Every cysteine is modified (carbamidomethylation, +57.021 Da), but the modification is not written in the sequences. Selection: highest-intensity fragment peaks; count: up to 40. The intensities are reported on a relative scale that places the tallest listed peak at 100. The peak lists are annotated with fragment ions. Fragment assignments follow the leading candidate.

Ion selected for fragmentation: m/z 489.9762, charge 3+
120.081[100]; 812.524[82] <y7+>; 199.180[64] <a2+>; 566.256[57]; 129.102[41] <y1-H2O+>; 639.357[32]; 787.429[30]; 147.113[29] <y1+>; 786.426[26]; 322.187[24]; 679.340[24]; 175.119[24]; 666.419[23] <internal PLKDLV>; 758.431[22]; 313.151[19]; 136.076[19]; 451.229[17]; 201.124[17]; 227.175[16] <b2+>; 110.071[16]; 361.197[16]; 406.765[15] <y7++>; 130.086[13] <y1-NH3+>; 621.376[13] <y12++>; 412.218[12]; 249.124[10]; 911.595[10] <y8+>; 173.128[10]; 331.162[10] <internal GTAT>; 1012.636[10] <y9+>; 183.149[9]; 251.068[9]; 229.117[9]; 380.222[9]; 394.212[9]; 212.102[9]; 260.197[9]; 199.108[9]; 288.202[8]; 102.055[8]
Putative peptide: LLGTATVPLKDLVK (90%)
Modified residues: none; Chemical formula: C68H122N16O19; Theoretical neutral mass: 1466.9072 Da; Precursor mass error: -0.3 ppm; Explained intensity: 37%; Bond coverage: 5 of 13; Precursor neutral mass: 1466.907 Da; Order not shown by the fragments: G3-A5, P8-V13
Probably co-isolated: AGRPLSGFIDEFR [z=3] - y1+ at 175.12, y2+ at 322.19, y3+ at 451.23, y4+ at 566.26, b7+ at 639.36, y5+ at 679.34, b8+ at 786.43

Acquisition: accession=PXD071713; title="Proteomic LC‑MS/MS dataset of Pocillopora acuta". The sample comes from Pocillopora acuta. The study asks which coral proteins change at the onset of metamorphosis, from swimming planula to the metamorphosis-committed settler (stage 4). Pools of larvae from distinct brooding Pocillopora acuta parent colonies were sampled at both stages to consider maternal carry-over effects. Sample conditions: material: whole larvae (pool of 10); time: stage 4 settler. For digestion, trypsin was used. The fragmentation method was HCD, and the measurements were made on Q Exactive HF.